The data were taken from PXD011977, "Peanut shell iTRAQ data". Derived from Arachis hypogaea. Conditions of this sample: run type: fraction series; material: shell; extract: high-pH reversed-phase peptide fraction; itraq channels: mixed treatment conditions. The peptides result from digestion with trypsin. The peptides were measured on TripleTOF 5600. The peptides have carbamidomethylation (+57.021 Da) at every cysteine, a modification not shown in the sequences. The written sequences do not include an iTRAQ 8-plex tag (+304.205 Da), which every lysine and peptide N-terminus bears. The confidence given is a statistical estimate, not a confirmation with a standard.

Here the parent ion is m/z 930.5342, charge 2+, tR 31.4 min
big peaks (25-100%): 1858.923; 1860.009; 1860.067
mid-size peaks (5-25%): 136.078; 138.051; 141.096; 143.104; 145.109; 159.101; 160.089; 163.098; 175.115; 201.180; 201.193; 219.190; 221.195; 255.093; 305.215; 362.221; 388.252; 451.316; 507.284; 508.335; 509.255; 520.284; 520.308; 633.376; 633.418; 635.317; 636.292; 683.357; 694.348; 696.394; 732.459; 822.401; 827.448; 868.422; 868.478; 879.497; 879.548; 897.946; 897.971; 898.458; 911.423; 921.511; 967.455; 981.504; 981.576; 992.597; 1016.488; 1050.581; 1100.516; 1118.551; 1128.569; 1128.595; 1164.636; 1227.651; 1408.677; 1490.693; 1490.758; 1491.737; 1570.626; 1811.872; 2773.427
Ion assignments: 451.316 [y1], 508.335 [y2], 696.394 [y4], 1128.595 [y8], 1227.651 [y9], 520.308 [b2], 633.376 [b3], 732.459 [b4], 992.597 [b6], 1164.636 [b8], 921.511 [p-H2O(2+)]
Top candidate: TNLVFLGDGMGK
How sure: 0.99
Next best: none
Modifications: only the fixed ones | Formula: C69[13C]14H138N20[15N]2O23S | Error: +5.5 ppm | Bond coverage: 7 of 11 | Observed mass: 1859.054 Da